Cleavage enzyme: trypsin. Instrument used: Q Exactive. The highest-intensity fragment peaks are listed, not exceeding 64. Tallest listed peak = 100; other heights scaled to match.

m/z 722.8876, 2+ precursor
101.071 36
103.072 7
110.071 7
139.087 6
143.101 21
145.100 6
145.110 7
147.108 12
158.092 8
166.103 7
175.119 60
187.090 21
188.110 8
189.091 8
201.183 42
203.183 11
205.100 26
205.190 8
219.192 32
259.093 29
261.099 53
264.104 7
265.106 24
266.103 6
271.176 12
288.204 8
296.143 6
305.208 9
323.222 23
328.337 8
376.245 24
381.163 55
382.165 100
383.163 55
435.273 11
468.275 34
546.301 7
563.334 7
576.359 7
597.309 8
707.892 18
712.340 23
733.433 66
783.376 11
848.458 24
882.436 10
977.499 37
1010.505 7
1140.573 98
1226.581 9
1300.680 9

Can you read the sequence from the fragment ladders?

Charge 2+ and m/z 722.8876 put the neutral mass of the precursor at 1443.761 Da.

y ladder, starting at 19.018 for water plus a proton, read from the C-terminus:
y1 175.119: +156.101 = R
y2 288.204: +113.085 = L/I
y3 435.273: +147.069 = F
y4 563.334: +128.061 = Q
y6 733.433: +170.099 = a gap that could be A + V, or G + L/I
y7 848.458: +115.025 = D
y8 977.499: +129.041 = E
MH+ exceeds the last y ion by 467.27, corresponding to Y with the terminal +304.21

For the b series, read from the N-terminus and start from a proton (1.007):
b1 468.275: +467.268 = Y with the terminal +304.21
b2 597.309: +129.034 = E
b3 712.340: +115.031 = D
b4 783.376: +71.036 = A
b5 882.436: +99.060 = V
b6 1010.505: +128.069 = Q
Final b -> MH+ less water: 416.25 = an unread stretch

Assigned peptide (+304.21)-YEDAVQFIR, theoretical mass 1443.766 Da. Telling L from I takes more than these masses.

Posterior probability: 0.99
Ions assigned:
ion	m/z
b7-NH3	1140.573
y6	733.433
y1	175.119
y8	977.499
imm. Q	101.071
b1	468.275
y7	848.458
b3	712.340
y2-NH3	271.176
b4	783.376
y3	435.273
b5	882.436
intact tag	305.208
y2	288.204
b2	597.309
y1-NH3	158.092
y4-NH3	546.301
y4	563.334
b6	1010.505